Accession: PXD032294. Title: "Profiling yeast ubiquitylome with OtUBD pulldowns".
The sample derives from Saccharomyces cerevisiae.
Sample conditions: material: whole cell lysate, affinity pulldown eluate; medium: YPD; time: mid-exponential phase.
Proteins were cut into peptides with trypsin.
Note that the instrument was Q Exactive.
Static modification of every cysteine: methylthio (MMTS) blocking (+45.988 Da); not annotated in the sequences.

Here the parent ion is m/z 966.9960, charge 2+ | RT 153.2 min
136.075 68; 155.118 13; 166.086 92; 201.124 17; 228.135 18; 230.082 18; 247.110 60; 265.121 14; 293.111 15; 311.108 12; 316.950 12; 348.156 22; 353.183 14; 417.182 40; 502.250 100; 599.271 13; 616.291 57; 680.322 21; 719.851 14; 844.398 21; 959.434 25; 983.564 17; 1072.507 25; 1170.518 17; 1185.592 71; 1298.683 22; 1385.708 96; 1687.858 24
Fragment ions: 502.250 y4+, 616.291 y5+ +N, 844.398 y7+ +EV, 959.434 y8+ +D, 1072.507 y9+ +L, 1185.592 y10+ +L, 1298.683 y11+ +I, 1385.708 y12+ +S, 247.110 b2+ +VM[Oxidation], 348.156 b3+ +T, 599.271 y5-NH3+, 417.182 b4-H2O+, 201.124 internal SI
Rank 1: VM[Oxidation]TSISILLDEVNPEEK 99%
PTMs: oxidation on M2
Bonds covered: 10 of 16
Source protein: Coatomer subunit beta (SEC26, P41810)
Species: Saccharomyces cerevisiae
Precursor neutral mass: 1931.977 Da
Residues whose order the peaks leave open: V1-M2, S4-I5, E11-V12, P14-K17